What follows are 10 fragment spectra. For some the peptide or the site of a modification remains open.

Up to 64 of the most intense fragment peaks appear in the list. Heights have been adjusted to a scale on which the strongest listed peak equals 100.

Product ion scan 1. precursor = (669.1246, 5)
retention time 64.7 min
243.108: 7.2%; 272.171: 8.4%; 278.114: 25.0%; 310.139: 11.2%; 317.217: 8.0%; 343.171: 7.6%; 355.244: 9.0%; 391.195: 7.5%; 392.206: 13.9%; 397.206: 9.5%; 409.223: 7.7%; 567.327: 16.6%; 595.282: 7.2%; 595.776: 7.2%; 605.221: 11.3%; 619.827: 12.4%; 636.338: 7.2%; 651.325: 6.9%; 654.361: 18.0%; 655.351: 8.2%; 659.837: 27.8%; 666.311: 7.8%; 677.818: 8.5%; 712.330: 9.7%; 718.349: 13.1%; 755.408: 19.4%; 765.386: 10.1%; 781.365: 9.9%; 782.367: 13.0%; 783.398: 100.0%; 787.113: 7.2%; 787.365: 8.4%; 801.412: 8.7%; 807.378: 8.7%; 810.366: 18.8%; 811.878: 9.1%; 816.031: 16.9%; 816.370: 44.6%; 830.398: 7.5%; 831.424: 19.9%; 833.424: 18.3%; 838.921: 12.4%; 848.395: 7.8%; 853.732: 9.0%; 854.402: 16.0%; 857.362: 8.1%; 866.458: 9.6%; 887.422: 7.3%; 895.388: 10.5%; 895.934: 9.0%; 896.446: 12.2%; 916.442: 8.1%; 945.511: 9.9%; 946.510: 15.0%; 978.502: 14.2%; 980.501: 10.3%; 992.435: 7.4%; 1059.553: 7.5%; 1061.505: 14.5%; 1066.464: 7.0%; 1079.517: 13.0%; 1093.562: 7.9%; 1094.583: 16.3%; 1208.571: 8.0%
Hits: no reliable match
Precursor neutral mass: 3340.587 Da

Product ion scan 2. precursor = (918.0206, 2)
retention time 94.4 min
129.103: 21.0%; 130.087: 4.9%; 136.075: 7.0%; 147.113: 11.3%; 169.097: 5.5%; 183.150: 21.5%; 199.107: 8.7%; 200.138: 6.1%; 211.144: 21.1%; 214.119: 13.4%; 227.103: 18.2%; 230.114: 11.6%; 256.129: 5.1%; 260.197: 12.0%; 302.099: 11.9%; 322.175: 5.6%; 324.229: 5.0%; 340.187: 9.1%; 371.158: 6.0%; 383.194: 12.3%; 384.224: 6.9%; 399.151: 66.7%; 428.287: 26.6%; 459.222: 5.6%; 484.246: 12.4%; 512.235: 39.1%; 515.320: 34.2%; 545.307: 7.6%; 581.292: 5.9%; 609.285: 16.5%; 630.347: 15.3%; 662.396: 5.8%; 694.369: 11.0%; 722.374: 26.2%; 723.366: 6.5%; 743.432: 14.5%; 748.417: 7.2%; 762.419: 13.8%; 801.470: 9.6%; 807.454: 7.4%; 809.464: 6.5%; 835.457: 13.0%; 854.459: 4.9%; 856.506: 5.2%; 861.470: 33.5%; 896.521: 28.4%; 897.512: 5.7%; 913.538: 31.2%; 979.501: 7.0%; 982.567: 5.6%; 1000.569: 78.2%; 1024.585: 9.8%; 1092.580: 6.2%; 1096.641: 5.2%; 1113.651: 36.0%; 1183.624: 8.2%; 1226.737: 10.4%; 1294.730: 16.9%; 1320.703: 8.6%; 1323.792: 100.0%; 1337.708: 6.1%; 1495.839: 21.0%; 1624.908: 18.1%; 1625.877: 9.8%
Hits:
#1 LPED(cam)PLLSGLLDSPALK, 90%
Bond coverage: 15 of 16
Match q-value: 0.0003
Precursor neutral mass: 1834.027 Da
Fragment assignments: {"129.103": "y1-H2O", "130.087": "y1-NH3", "147.113": "y1", "169.097": "internal-PA", "183.150": "a2", "199.107": "internal-PE-CO", "211.144": "b2", "227.103": "internal-PE", "256.129": "internal-SPA", "260.197": "y2", "302.099": "internal-ED(cam)", "322.175": "b3-H2O", "324.229": "internal-PLL", "340.187": "b3", "371.158": "internal-DSPA", "383.194": "internal-D(cam)PL", "399.151": "internal-PED(cam)", "428.287": "y4", "512.235": "b4", "515.320": "y5", "581.292": "a5", "609.285": "b5", "630.347": "y6", "662.396": "y13(2+)", "722.374": "b6", "743.432": "y7", "748.417": "y14(2+)", "835.457": "b7", "856.506": "y8", "861.470": "y16(2+)", "913.538": "y9", "979.501": "b9", "982.567": "y10-H2O", "1000.569": "y10", "1113.651": "y11", "1226.737": "y12", "1320.703": "b12", "1323.792": "y13", "1495.839": "y14"}

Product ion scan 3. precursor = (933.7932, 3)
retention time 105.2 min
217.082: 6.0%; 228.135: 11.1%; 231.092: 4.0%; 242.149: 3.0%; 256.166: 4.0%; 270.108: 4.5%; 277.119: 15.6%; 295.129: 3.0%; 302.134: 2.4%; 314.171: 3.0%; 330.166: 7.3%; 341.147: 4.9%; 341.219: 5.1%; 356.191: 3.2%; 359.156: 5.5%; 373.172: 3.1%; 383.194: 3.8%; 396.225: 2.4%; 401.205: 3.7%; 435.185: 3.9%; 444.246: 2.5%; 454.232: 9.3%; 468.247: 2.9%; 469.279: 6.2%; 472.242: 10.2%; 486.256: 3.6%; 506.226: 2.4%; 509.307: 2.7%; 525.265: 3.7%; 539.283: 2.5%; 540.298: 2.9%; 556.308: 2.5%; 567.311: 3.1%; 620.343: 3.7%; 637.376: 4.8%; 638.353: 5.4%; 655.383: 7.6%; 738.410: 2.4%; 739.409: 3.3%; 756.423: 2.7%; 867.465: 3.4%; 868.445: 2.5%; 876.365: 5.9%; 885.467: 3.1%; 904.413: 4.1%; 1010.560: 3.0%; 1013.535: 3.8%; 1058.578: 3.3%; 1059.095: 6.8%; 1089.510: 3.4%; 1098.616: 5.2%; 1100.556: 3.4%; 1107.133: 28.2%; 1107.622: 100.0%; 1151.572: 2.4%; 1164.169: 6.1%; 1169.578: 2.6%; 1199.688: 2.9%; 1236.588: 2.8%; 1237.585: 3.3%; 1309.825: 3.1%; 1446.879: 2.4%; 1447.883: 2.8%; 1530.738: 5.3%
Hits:
#1 LNLQSVTEQSSLDDFLATAELAGTEF, 90%
Bond coverage: 11 of 25
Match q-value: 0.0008
Precursor neutral mass: 2798.358 Da
Fragment assignments: {"228.135": "b2", "242.149": "internal-LAG", "277.119": "y2-H2O", "295.129": "y2", "302.134": "internal-TAE", "314.171": "internal-AEL", "330.166": "internal-VTE", "341.147": "internal-TEQ-H2O", "341.219": "b3", "356.191": "internal-NLQ", "359.156": "internal-TEQ", "373.172": "internal-ATAE", "435.185": "y4-H2O", "469.279": "b4", "506.226": "y5-H2O", "539.283": "b5-NH3", "556.308": "b5", "637.376": "b6-H2O", "638.353": "b6-NH3", "655.383": "b6", "738.410": "b7-H2O", "739.409": "b7-NH3", "756.423": "b7", "867.465": "b8-H2O", "868.445": "b8-NH3", "885.467": "b8", "1013.535": "b9", "1100.556": "b10", "1169.578": "b11-H2O", "1530.738": "b14"}

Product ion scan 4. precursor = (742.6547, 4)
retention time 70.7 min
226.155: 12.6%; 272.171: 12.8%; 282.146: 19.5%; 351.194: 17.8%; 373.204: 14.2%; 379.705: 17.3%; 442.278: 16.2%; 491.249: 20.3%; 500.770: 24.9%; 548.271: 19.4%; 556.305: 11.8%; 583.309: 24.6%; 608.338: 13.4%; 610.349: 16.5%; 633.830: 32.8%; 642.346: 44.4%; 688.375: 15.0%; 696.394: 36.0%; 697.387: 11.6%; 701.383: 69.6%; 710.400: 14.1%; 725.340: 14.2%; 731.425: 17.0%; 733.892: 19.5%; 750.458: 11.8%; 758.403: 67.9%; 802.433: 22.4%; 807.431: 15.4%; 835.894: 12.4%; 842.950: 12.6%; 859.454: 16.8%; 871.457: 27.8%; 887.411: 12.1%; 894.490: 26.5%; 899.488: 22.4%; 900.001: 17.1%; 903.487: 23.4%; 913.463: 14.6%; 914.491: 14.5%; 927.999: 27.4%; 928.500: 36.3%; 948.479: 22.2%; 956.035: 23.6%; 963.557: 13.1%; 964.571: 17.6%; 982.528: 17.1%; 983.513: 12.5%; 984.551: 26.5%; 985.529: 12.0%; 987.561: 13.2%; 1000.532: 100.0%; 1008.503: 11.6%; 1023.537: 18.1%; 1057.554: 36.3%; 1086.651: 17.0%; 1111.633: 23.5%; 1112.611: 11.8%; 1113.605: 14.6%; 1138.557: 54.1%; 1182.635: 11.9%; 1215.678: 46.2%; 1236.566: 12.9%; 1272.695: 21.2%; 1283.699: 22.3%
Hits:
#1 KPLPDHVSIVEPKDE(cam)ILPTTPISEQK, 35%
#2 KPLPDHVSIVEPKD(cam)EILPTTPISEQK, 15%
#3 KPLPDHVSIVEPK(cam)DEILPTTPISEQK, 15%
Precursor neutral mass: 2966.590 Da
Fragment assignments for the leading candidate: {"226.155": "b2", "351.194": "y6(2+)", "491.249": "y4", "500.770": "y9(2+)", "608.338": "b11(2+)", "688.375": "b6", "701.383": "y6", "802.433": "y7", "871.457": "b15(2+)", "903.487": "y8", "927.999": "b16(2+)", "928.500": "b16(2+) isotope", "982.528": "y9-H2O", "983.513": "y9-NH3", "984.551": "b17(2+)", "987.561": "b9", "1000.532": "y9", "1086.651": "b10", "1113.605": "y10", "1182.635": "b21(2+)", "1215.678": "b11"}

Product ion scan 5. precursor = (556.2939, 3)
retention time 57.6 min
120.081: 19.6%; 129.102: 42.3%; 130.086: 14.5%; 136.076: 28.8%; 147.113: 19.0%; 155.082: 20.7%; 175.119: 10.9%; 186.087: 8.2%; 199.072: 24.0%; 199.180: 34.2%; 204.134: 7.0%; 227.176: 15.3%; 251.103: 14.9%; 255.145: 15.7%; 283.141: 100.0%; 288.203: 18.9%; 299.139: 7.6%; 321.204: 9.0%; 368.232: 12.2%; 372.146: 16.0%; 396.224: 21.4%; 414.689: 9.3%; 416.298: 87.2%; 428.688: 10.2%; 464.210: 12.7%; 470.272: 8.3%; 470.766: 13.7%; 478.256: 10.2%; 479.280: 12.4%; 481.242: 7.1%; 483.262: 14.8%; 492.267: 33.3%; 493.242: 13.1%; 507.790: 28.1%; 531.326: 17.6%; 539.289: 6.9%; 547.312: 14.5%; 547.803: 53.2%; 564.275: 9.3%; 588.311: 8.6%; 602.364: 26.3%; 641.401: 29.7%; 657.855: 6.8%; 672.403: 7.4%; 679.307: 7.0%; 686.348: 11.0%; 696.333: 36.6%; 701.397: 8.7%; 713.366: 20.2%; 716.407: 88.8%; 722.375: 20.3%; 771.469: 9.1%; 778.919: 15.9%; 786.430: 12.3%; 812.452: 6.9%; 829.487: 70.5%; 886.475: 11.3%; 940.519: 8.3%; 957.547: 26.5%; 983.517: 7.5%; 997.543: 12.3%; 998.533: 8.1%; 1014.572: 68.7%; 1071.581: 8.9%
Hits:
#1 NHD(-h2o)HQEIAVPVANLK, 25%
#2 NHDHQE(-h2o)IAVPVANLK, 10%
Precursor neutral mass: 1665.860 Da
Fragment assignments for the leading candidate: {"129.102": "y1-H2O", "130.086": "y1-NH3", "147.113": "y1", "321.204": "y6(2+)", "372.146": "b6(2+)", "428.688": "b7(2+)", "464.210": "b8(2+)", "641.401": "y6"}

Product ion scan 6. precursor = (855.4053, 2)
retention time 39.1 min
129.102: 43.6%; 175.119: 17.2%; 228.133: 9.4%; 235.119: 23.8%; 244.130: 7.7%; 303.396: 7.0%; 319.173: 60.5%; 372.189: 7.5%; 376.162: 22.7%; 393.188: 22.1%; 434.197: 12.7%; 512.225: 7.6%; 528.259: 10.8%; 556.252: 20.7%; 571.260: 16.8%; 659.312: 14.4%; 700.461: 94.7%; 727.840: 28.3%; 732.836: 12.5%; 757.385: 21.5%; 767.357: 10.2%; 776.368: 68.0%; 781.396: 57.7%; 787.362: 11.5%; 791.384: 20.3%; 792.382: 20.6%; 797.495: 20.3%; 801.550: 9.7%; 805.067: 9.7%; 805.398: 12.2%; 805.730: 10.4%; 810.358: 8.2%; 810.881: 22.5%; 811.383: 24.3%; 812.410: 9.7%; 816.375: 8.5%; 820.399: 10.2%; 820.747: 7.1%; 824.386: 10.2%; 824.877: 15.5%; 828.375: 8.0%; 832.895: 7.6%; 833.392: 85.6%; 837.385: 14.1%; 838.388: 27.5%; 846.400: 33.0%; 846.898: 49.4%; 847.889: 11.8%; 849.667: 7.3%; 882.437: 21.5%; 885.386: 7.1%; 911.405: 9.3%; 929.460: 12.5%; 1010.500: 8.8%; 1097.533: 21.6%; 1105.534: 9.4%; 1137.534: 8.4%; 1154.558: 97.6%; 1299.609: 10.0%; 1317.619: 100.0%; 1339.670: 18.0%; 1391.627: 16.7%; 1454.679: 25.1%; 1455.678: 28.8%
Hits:
#1 (cam)-TPHYGSQTPLHDGSR, 85%
Bond coverage: 12 of 14
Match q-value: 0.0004
Precursor neutral mass: 1708.796 Da
Fragment assignments: {"175.119": "y1", "228.133": "a2", "235.119": "internal-PH", "319.173": "y3", "393.188": "b3", "434.197": "y4", "528.259": "a4", "556.252": "b4", "571.260": "y5", "659.312": "y12(2+)", "727.840": "y13(2+)", "767.357": "y14-H2O(2+)", "776.368": "y14(2+)", "781.396": "y7", "810.358": "b7-H2O", "846.400": "precursor-H2O(2+)", "846.898": "precursor-NH3(2+)", "882.437": "y8", "911.405": "b8-H2O", "1010.500": "y9", "1097.533": "y10", "1137.534": "y11-NH3", "1154.558": "y11", "1299.609": "y12-H2O", "1317.619": "y12", "1391.627": "b12", "1454.679": "y13", "1455.678": "y13 isotope"}

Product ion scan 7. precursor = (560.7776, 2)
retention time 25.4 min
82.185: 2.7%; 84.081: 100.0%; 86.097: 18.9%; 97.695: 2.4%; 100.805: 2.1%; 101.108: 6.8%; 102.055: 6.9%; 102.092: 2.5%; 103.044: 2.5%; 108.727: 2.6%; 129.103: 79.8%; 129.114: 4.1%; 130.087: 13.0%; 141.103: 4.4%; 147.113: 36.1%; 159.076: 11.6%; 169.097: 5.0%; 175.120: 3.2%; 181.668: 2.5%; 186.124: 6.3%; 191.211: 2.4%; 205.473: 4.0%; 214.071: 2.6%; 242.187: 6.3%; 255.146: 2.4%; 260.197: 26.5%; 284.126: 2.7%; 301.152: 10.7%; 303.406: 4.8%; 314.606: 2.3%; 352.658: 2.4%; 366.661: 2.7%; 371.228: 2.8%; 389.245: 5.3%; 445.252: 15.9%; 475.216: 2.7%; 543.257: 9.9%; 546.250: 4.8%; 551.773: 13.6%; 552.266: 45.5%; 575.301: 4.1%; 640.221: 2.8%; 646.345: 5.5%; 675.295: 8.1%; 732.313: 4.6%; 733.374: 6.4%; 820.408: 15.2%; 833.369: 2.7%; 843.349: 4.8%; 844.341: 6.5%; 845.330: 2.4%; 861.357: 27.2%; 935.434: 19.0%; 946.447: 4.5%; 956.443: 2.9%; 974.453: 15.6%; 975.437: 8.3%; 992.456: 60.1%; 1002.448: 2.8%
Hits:
#1 KGDSSAE(cam)ELK, 75%
Precursor neutral mass: 1119.541 Da
Fragment assignments: {"84.081": "imm K-NH3", "86.097": "imm L/I", "101.108": "a1", "102.055": "imm E", "129.103": "y1-H2O", "130.087": "y1-NH3", "147.113": "y1", "159.076": "internal-SA", "169.097": "b2-NH3", "186.124": "b2", "242.187": "y2-H2O", "260.197": "y2", "284.126": "b3-NH3", "301.152": "b3", "366.661": "b7(2+)", "371.228": "y3-H2O", "389.245": "y3", "475.216": "b5", "546.250": "b6", "551.773": "precursor-H2O(2+)", "552.266": "precursor-NH3(2+)", "575.301": "y4", "646.345": "y5", "732.313": "b7", "733.374": "y6", "820.408": "y7", "833.369": "a8", "843.349": "b8-H2O", "844.341": "b8-NH3", "861.357": "b8", "935.434": "y8", "946.447": "a9", "956.443": "b9-H2O", "974.453": "b9", "975.437": "y9-NH3", "992.456": "y9"}

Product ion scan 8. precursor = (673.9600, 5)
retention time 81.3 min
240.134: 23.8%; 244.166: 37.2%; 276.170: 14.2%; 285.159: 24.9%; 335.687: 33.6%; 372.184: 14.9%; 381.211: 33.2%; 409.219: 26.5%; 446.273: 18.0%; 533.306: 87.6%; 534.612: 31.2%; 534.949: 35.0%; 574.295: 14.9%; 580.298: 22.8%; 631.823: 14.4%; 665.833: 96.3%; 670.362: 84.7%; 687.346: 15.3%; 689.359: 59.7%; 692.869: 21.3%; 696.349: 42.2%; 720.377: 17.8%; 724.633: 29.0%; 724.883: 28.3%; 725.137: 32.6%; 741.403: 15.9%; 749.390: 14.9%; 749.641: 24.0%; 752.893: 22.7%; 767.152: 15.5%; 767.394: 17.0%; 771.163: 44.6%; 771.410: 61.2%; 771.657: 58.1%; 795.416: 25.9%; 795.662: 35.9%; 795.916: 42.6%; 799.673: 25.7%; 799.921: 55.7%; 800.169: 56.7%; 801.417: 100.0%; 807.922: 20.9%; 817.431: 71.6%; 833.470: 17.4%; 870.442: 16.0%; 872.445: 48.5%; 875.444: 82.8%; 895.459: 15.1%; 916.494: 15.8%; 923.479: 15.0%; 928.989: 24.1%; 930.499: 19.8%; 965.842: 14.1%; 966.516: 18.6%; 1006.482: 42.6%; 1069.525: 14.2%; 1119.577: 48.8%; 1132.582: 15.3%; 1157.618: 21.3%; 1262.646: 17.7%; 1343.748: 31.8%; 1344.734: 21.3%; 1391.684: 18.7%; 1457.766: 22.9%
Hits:
#1 (cam)-LNSVQSSERPLFLVHPIEGSTTVFHSLASR, 35%
Precursor neutral mass: 3364.764 Da
Fragment assignments: {"285.159": "b2", "335.687": "y6(2+)", "372.184": "b3", "409.219": "y7(2+)", "446.273": "y4", "533.306": "y5", "534.612": "y15(3+)", "534.949": "y15(3+) isotope", "580.298": "y16(3+)", "631.823": "y12(2+)", "670.362": "y6", "687.346": "y13-H2O(2+)", "696.349": "y13(2+)", "752.893": "y14(2+)", "801.417": "y15(2+)", "817.431": "y7", "916.494": "y8", "965.842": "y26(3+)", "1262.646": "y12", "1391.684": "y13"}

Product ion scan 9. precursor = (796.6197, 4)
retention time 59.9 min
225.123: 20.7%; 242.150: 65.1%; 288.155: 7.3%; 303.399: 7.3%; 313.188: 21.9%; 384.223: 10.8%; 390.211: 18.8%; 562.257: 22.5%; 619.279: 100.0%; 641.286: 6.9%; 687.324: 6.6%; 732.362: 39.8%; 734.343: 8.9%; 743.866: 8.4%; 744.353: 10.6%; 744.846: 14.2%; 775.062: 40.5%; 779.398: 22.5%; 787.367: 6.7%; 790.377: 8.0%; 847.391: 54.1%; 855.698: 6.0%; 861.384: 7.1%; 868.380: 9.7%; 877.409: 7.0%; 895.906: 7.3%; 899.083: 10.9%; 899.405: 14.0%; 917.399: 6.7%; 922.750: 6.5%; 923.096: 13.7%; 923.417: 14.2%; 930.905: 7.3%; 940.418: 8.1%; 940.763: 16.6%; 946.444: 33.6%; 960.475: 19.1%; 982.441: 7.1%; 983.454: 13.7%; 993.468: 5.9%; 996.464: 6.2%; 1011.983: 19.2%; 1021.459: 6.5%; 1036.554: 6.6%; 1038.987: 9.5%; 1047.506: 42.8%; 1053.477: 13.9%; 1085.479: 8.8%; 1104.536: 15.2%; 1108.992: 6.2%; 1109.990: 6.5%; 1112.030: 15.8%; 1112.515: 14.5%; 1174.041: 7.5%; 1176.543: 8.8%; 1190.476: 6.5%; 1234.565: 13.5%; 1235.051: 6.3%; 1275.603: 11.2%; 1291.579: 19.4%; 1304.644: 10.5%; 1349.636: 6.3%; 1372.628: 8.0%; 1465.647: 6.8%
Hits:
#1 LQAALDDE(cam)EAGGRPAMEPGNGSLDLGGDSAGR, 10%
#2 LQAALDDEE(cam)AGGRPAMEPGNGSLDLGGDSAGR, 10%
#3 LQAALDDEEAGGRPAME(cam)PGNGSLDLGGDSAGR, 10%
Precursor neutral mass: 3182.450 Da
Fragment assignments for the leading candidate: {"225.123": "b2-NH3", "242.150": "b2", "313.188": "b3", "384.223": "b4", "390.211": "y4", "562.257": "y6", "619.279": "y7", "732.362": "y8", "847.391": "y9", "960.475": "y10", "983.454": "b19(2+)", "1047.506": "y11", "1104.536": "y12", "1112.515": "b22(2+)", "1275.603": "y14", "1372.628": "y15"}

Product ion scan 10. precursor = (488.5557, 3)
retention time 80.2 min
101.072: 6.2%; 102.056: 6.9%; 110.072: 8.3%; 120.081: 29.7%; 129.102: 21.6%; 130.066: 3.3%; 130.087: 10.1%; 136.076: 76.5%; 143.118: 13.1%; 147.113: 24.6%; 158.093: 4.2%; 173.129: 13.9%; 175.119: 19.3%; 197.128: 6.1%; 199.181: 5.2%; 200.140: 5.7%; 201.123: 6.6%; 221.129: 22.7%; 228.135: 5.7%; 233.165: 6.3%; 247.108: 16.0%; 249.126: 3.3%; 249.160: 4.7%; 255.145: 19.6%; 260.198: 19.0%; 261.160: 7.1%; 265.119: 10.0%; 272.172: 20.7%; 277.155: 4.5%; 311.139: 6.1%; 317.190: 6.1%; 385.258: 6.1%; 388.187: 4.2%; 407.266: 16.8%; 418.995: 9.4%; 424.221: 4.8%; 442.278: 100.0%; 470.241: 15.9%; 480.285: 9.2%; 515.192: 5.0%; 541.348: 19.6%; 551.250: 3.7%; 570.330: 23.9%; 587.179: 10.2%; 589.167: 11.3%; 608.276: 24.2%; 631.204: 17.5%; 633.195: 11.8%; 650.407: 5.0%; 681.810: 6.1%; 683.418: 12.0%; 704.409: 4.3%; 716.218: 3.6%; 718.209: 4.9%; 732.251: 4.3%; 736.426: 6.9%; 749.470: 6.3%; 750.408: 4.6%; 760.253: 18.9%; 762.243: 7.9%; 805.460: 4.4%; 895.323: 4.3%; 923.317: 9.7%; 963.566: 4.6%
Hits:
#1 TFNMDEYVGLPR with a sodium ion in place of a proton (+21.982 Da); the site is not settled, 90%
Precursor neutral mass: 1462.645 Da
Fragment assignments: {"102.056": "imm E", "120.081": "imm F", "136.076": "imm Y", "158.093": "y1-NH3", "175.119": "y1", "221.129": "a2", "249.126": "b2", "255.145": "y2-NH3", "272.172": "y2", "385.258": "y3", "442.278": "y4", "541.348": "y5", "551.250": "y9(2+)", "608.276": "y10(2+)", "631.204": "b5", "681.810": "y11(2+)", "704.409": "y6", "760.253": "b6", "895.323": "a7", "923.317": "b7"}

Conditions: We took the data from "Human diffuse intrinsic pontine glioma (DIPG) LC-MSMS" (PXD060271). Species of origin: Homo sapiens. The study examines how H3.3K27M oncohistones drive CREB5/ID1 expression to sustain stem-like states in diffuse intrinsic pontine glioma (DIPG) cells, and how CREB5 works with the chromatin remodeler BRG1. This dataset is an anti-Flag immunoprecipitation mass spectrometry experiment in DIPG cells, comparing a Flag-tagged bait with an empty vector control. Proteolysis was carried out with trypsin. Spectra from Q Exactive HF, fragmentation method HCD.